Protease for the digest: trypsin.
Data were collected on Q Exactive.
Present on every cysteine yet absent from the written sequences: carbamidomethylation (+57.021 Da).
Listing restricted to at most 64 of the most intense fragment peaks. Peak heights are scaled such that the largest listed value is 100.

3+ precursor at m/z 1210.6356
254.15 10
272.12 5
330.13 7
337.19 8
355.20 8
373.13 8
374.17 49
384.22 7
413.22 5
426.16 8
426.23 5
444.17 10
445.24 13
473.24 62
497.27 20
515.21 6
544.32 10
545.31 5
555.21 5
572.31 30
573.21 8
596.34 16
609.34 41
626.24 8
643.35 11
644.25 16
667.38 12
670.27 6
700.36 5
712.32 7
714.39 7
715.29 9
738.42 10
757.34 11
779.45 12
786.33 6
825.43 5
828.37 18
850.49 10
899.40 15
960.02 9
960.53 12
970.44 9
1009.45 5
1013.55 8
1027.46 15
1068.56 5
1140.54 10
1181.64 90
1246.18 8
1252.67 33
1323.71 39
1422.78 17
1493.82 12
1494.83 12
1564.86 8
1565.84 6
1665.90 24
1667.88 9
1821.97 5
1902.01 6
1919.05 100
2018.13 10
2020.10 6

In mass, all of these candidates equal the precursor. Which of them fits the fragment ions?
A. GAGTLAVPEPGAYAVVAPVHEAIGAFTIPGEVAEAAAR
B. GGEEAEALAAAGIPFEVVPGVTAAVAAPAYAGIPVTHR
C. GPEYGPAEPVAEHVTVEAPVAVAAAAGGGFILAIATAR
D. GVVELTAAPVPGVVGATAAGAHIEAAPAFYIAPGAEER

Answer: B
The number of matched b and y ions is 1 for A, 26 for B, 2 for C and 0 for D.

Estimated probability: 99%
Peak annotations: 413.22 is y(3), 609.34 is y(5), 779.45 is y(7), 850.49 is y(8), 1013.55 is y(9), 1181.64 is y(11), 1252.67 is y(12), 1323.71 is y(13), 1422.78 is y(14), 1493.82 is y(15), 1564.86 is y(16), 1665.90 is y(17), 1821.97 is y(19), 1919.05 is y(20), 960.02 is y(20)++, 2018.13 is y(21), 373.13 is b(4), 444.17 is b(5), 573.21 is b(6), 644.25 is b(7), 757.34 is b(8), 828.37 is b(9), 899.40 is b(10), 970.44 is b(11), 1027.46 is b(12), 1140.54 is b(13), 738.42 is y(15)-H2O++, 1902.01 is y(20)-NH3, 426.16 is b(5)-H2O, 555.21 is b(6)-H2O, 626.24 is b(7)-H2O, 1009.45 is b(12)-H2O, 254.15 is internal-VPG, 272.12 is internal-AEA, 330.13 is internal-EEA, 355.20 is internal-PGVT, 374.17 is internal-PFE, 426.23 is internal-PGVTA, 473.24 is internal-PFEV, 497.27 is internal-PGVTAA, 572.31 is internal-PFEVV, 1494.83 is y(15) M+1